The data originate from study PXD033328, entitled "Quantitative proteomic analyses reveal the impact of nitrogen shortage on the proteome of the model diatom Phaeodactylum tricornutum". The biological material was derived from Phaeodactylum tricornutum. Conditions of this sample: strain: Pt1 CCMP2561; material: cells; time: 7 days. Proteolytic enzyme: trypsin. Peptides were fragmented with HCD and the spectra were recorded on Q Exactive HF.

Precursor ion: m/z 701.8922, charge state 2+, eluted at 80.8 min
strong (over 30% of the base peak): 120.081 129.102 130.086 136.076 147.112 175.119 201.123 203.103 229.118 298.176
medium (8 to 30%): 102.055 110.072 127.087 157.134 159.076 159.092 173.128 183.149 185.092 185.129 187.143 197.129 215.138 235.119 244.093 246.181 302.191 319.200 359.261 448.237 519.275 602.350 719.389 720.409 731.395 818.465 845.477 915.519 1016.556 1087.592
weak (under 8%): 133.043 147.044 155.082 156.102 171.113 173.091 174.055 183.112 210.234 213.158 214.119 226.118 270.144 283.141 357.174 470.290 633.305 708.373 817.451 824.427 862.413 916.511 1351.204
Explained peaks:
  147.112 y1 +K
  246.181 y2 +V
  359.261 y3 +L
  602.350 y5 +DQ
  731.395 y6 +E
  915.519 y8 +AL
  1016.556 y9 +T
  1087.592 y10 +A
  203.103 b2 +TT
  129.102 y1-H2O
  130.086 y1-NH3
  470.290 y4-NH3
  185.092 b2-H2O
  298.176 b3-H2O
  357.174 int. DQL
  102.055 Imm-E
Best hit: TTIATALEDQLVK 0.99
Cleavages seen: 9 of 12
Species: Phaeodactylum tricornutum
Order not shown by the fragments: A6-L7, D9-Q10